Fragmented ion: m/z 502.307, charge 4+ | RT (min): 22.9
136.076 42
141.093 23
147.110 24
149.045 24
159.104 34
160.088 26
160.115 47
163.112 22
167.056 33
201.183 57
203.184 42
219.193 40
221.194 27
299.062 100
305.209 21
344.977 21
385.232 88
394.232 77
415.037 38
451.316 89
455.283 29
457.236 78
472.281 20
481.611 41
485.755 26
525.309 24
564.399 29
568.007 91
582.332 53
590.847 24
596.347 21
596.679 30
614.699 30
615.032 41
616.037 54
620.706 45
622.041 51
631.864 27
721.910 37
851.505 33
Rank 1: [iTRAQ8plex]-GK[iTRAQ8plex]DRDVYIK[iTRAQ8plex] [highly likely, 95%]
PTMs: an iTRAQ 8-plex tag on the N-terminus, an iTRAQ 8-plex tag on K2 and an iTRAQ 8-plex tag on K9
Elemental formula: C69[13C]21H152N23[15N]3O24
Explained intensity: 28%
Bonds covered: 4 of 8
Order not fixed by the main ion series: G1-D3, R4-D5, V6-Y7
Assigned peaks: 136.076 -> imm. Y | 305.209 -> cleaved tag | 394.232 -> b5+++ | 451.316 -> y1+ | 455.283 -> b3++ | 481.611 -> b7+++ | 564.399 -> y2+ | 582.332 -> b5-NH3++ | 590.847 -> b5++ | 631.864 -> b6-NH3++ | 721.910 -> b7++

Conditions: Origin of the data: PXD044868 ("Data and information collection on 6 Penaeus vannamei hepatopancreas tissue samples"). Sample origin: Penaeus vannamei. Recorded for this sample: material: hepatopancreas; treatment: white spot syndrome virus infection; time: 12 h post infection. The proteins were cleaved with trypsin. Instrument: Q Exactive HF.